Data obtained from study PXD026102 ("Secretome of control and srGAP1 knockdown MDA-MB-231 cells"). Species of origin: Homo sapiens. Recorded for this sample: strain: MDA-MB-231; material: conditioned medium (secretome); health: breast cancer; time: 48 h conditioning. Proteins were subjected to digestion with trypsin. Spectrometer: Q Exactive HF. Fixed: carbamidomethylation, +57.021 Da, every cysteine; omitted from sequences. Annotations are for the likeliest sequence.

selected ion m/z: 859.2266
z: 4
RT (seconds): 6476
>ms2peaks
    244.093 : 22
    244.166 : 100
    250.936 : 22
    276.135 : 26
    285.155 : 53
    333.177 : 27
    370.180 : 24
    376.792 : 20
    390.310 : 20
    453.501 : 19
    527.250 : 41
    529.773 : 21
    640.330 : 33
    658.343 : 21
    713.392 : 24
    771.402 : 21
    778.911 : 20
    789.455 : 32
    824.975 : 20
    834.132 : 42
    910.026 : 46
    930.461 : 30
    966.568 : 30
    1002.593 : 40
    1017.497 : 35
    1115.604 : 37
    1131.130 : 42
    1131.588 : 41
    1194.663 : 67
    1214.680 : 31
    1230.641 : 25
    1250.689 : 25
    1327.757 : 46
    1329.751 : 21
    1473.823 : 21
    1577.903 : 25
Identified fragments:
* 244.166 = y(2)
* 1115.604 = y(10)
* 1214.680 = y(11)
* 1327.757 = y(12)
* 1577.903 = y(14)
* 789.455 = y(14)++
* 824.975 = y(15)++
* 910.026 = y(17)++
* 966.568 = y(18)++
* 1194.663 = y(24)++
* 658.343 = b(6)
* 527.250 = b(5)-H2O
* 640.330 = b(6)-H2O
* 244.093 = internal DQ
* 276.135 = internal FQ
Match: LSDQTILFQGAGEAALGIAHLIVMALEKEGLPK (very likely, 90%)
Mods: none
Theoretical neutral mass: 3432.8691 Da
Mass error: +2.4 ppm
Share of listed intensity explained: 49%
Backbone bonds with an ion: 10 of 32
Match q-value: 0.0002
Protein: NADP-dependent malic enzyme (ME1, P48163)
Precursor neutral mass: 3432.877 Da